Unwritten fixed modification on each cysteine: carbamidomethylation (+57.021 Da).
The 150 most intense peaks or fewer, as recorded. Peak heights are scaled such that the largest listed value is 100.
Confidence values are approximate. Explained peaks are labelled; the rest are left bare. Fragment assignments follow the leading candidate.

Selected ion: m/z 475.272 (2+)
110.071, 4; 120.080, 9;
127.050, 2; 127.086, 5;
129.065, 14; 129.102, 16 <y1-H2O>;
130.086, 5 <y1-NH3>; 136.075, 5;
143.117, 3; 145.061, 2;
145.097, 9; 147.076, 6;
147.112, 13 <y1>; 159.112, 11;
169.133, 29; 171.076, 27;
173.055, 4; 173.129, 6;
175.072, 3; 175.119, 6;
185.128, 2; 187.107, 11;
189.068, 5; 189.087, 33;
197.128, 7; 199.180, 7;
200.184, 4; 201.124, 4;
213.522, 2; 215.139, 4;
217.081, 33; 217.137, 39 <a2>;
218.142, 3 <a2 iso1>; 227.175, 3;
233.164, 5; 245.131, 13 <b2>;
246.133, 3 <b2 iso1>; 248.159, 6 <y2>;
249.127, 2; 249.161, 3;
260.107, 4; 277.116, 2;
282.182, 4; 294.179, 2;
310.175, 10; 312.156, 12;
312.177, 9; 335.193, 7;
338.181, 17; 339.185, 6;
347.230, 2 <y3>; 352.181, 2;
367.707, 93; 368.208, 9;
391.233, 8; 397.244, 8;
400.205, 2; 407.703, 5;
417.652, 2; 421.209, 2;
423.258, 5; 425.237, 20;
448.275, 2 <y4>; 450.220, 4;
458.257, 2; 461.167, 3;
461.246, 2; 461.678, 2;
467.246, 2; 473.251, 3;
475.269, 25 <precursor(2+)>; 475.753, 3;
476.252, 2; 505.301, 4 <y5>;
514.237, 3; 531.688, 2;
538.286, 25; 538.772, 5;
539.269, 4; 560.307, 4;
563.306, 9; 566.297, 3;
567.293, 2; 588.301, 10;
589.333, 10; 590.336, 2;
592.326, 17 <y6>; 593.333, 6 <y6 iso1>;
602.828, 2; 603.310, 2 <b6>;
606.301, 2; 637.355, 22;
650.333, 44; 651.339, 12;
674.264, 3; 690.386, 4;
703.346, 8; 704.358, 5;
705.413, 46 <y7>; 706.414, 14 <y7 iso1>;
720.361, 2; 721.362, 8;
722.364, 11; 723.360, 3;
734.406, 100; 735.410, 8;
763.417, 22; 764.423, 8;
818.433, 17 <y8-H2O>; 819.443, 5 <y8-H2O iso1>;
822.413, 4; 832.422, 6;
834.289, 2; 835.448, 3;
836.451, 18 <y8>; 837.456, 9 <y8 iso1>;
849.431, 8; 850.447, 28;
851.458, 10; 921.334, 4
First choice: IMLSGTVTK
Chance of being right: 99%
Modified residues: none; Formula: C41H76N10O13S; Monoisotopic mass: 948.5314 Da; Backbone bonds with an ion: 8 of 8; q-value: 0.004; Protein: Protein CREG1 (CREG1, O75629); Residues: 150-158; Species: Homo sapiens; Peptide ends: one end was not made by the enzyme; Order not shown by the fragments: none

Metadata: Species of origin: Homo sapiens. Biopsy ground in liquid nitrogen, TCA/acetone precipitation, urea solubilisation, reduction/alkylation, trypsin digestion; EASY-nLC 1200 nanoflow LC, Orbitrap Exploris 480, label-free. The proteins were cleaved with trypsin. How were the spectra acquired? On Orbitrap Exploris 480, using HCD.